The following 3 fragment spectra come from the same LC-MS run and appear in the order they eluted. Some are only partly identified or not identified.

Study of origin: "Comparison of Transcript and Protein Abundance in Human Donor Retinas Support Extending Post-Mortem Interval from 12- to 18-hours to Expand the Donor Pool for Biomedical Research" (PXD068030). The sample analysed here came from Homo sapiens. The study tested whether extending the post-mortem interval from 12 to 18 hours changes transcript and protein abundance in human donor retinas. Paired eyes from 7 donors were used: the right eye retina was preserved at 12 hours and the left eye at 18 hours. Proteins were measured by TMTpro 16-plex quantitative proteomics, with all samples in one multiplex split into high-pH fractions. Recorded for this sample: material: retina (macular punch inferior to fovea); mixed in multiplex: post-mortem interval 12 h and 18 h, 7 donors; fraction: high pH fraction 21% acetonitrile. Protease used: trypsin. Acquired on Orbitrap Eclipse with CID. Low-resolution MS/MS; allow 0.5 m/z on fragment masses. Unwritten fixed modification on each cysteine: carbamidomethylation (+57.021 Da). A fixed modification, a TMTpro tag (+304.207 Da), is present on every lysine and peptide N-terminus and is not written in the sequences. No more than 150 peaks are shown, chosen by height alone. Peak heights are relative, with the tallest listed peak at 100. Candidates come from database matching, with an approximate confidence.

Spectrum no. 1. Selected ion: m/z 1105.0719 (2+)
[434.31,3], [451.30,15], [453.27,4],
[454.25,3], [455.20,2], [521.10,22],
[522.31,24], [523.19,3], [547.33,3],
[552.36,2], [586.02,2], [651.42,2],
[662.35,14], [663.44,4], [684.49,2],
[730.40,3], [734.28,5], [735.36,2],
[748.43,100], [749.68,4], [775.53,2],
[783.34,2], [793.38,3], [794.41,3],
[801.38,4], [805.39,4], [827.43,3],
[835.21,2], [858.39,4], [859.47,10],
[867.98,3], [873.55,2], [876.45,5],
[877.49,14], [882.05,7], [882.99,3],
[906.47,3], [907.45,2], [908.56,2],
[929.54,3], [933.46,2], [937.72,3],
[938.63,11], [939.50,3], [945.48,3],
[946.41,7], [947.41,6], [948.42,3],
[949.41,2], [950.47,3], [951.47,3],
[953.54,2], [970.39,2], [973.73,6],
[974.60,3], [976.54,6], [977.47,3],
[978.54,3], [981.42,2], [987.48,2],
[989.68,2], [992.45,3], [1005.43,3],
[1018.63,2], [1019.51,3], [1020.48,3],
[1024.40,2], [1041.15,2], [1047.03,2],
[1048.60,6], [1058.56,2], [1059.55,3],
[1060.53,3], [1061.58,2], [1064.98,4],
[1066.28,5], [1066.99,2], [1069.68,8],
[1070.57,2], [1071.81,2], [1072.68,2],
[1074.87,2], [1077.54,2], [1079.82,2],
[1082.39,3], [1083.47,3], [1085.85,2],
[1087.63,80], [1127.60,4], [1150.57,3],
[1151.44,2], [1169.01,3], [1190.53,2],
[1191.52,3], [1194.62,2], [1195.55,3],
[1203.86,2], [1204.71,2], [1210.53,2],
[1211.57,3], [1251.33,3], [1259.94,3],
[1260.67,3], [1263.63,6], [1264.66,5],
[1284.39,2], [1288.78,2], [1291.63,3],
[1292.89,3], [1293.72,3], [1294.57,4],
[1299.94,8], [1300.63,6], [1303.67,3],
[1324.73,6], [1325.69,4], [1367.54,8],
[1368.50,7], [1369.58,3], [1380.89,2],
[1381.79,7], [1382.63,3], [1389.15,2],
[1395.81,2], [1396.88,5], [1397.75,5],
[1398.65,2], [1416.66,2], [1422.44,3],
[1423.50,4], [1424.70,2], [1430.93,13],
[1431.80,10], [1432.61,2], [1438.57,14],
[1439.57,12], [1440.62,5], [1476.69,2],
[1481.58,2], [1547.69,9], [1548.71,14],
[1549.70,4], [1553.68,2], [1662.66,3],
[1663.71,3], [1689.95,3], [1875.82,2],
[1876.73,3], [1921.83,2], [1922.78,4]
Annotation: 521.10 [y9-H2O²⁺], 662.35 [b3], 1547.69 [y13], 946.41 [y8], 1263.63 [b8], 947.41 [y8 iso1], 734.28 [y6], 1264.66 [b8 iso1], 663.44 [b3 iso1], 1150.57 [b7], 906.47 [b5], 1059.55 [y9], 1019.51 [b6], 434.31 [b1], 793.38 [b4], 1303.67 [y11], 547.33 [b2], 907.45 [b5 iso1], 1190.53 [y10], 1416.66 [y12], 1921.83 [b14], 735.36 [y6 iso1], 1151.44 [b7 iso1]
Best hit: ELN(+0.98)MIIMLPDETTDLR [55%]

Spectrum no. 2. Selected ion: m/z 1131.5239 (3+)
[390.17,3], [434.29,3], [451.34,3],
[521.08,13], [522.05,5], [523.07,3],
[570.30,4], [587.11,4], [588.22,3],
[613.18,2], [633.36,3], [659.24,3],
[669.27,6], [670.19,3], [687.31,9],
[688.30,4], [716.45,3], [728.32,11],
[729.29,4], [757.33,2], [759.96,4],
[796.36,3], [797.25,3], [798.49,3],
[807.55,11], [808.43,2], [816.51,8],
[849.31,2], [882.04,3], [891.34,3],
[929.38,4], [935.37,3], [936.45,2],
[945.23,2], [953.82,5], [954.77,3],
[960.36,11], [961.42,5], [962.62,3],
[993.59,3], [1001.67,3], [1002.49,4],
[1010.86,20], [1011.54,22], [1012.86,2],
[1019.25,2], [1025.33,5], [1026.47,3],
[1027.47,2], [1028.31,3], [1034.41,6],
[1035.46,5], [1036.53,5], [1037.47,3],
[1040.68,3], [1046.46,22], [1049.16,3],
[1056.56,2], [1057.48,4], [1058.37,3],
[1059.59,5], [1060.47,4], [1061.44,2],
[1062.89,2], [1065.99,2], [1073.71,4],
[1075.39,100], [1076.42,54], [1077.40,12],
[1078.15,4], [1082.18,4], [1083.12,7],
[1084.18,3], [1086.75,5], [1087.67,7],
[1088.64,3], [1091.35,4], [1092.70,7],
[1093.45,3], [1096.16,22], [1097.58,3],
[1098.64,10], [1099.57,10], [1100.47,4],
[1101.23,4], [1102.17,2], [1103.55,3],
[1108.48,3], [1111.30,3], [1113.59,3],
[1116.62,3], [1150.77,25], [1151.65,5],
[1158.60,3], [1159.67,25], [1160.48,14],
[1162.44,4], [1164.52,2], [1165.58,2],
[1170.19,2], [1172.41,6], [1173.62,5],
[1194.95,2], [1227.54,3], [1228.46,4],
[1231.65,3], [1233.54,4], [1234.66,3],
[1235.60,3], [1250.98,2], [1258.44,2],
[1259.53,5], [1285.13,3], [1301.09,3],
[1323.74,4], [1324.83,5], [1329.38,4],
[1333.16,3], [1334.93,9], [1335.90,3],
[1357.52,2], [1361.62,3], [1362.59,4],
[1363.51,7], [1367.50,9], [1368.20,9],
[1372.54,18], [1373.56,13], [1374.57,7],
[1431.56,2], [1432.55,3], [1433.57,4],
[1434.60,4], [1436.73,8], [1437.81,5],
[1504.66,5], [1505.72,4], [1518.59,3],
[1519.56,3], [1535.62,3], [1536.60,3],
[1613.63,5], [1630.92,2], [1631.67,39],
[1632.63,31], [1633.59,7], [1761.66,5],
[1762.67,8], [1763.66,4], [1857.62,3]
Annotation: 1075.39 [y10], 1076.42 [y10 iso1], 1631.67 [b12], 1632.63 [b12 iso1], 1159.67 [b18²⁺], 1150.77 [b18-H2O²⁺], 1010.86 [b15²⁺], 1372.54 [y13], 1373.56 [y13 iso1], 960.36 [y9-H2O], 728.32 [y7], 1172.41 [b7], 1761.66 [y16], 1025.33 [b6], 1259.53 [b8], 729.29 [y7 iso1], 434.29 [b1], 633.36 [b3], 1026.47 [b6 iso1], 796.36 [b4], 1535.62 [y14], 1536.60 [y14 iso1], 891.34 [y8], 1431.56 [b10]
Best hit: EAQYNN(+0.98)FSGN(+0.98)SLPEYPTVPSYPGSGQWP [35%]; alternatively EAQYN(+0.98)NFSGN(+0.98)SLPEYPTVPSYPGSGQWP [35%]; alternatively EAQYN(+0.98)N(+0.98)FSGNSLPEYPTVPSYPGSGQWP [10%]; alternatively EAQ(+0.98)YNNFSGN(+0.98)SLPEYPTVPSYPGSGQWP [5%]
The doubt is over which residue is modified.
Source protein: Secretory carrier-associated membrane protein 4 (SCAMP4, Q969E2)

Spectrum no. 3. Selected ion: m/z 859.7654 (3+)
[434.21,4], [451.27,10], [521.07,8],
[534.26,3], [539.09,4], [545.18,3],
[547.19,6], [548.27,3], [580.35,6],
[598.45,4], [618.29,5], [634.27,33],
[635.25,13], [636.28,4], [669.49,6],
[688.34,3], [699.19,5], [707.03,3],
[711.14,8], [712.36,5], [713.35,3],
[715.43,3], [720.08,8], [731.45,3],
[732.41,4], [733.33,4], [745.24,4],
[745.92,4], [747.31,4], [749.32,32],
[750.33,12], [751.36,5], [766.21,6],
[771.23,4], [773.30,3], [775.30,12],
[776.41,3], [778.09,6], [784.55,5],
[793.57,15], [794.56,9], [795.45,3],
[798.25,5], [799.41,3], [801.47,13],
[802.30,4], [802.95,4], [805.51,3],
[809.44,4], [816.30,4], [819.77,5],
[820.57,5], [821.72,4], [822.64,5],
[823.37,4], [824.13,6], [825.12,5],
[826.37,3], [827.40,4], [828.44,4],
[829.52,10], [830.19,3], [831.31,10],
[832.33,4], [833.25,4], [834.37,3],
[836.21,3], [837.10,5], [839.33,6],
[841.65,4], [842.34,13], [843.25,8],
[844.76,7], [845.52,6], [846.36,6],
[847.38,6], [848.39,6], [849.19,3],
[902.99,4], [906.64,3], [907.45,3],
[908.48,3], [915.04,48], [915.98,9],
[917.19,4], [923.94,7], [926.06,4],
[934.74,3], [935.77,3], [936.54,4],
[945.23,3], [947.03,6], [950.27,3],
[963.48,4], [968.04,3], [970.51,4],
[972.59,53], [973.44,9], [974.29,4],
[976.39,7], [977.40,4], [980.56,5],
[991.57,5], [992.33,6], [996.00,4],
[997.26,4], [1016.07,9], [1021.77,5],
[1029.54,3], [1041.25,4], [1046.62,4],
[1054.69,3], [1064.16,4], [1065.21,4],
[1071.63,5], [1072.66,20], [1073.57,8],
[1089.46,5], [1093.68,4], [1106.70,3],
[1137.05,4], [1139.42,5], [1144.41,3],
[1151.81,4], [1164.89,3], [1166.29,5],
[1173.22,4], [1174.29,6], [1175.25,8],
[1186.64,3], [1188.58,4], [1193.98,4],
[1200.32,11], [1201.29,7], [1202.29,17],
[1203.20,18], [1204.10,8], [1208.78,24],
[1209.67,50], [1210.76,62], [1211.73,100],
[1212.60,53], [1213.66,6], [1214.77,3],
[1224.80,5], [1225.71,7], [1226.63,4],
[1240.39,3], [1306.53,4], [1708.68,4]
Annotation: -
Best hit: unknown